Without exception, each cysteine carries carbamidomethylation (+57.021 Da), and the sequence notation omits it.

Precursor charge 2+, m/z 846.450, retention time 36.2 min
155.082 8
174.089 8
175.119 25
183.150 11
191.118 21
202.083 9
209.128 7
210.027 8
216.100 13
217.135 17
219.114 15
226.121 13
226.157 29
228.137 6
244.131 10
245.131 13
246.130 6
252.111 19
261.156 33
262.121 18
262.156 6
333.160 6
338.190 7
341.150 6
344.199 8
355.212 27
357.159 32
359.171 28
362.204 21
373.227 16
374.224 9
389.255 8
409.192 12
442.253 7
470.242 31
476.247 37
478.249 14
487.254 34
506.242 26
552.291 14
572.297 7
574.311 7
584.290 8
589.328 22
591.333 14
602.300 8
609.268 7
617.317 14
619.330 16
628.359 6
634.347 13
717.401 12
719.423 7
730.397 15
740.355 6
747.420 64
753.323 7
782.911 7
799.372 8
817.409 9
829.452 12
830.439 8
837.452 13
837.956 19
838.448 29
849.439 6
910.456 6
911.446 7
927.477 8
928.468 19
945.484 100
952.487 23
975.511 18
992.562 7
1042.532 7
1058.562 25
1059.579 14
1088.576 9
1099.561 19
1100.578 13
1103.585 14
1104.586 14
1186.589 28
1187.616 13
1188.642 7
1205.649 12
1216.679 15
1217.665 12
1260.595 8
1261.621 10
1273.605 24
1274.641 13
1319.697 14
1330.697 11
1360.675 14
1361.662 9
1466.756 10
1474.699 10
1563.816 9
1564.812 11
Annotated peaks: 209.128 (b2-NH3) | 216.100 (internal NT) | 217.135 (internal PF-CO) | 226.157 (b2) | 228.137 (internal IN) | 244.131 (y2-NH3) | 245.131 (internal PF) | 261.156 (y2) | 262.121 (internal FN) | 344.199 (y3-H2O) | 355.212 (b3-H2O) | 357.159 (internal PMQ) | 359.171 (internal PFN) | 362.204 (y3) | 373.227 (b3) | 470.242 (b4-NH3) | 476.247 (y4) | 506.242 (internal PFNF) | 552.291 (b9^2) | 572.297 (y5-NH3) | 584.290 (internal PMQIN) | 589.328 (y5) | 617.317 (b5-NH3) | 619.330 (internal PFNFL) | 634.347 (b5) | 717.401 (y6) | 719.423 (a6) | 730.397 (b6-NH3) | 747.420 (b6) | 837.452 (p-H2O^2) | 837.956 (p-H2O^2 13C) | 927.477 (y8-H2O) | 928.468 (y8-NH3) | 945.484 (y8) | 975.511 (b8) | 1058.562 (y9) | 1103.585 (b9) | 1104.586 (b9 13C) | 1187.616 (y10-H2O) | 1205.649 (y10) | 1319.697 (y11) | 1330.697 (b11) | 1466.756 (y12) | 1563.816 (y13) | 1564.812 (y13 13C)
Rank 1: KPFNFLPMQINTNK
Confidence in the match: firm, 99%
Mods: none; Calculated mass: 1690.8865 Da; Explained intensity: 58%; Bonds covered: 11 of 13; Source protein: Pericentriolar material 1 protein (PCM1, Q15154); Measured neutral mass: 1690.885 Da; Order not fixed by the main ion series: P7-M8, N13-K14

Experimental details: Sample from Homo sapiens. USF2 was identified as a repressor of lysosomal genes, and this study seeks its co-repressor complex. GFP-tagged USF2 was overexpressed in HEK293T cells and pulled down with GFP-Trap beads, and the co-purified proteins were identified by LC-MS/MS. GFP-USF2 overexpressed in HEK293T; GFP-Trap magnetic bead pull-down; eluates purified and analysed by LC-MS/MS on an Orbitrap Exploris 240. The sample: strain: HEK293T; material: cells; genotype: overexpression of GFP-USF2; treatment: GFP-Trap pull-down (bait GFP-USF2); extract: GFP-Trap eluate. Digestion of the proteins employed trypsin. Setup: Orbitrap Exploris 240, HCD.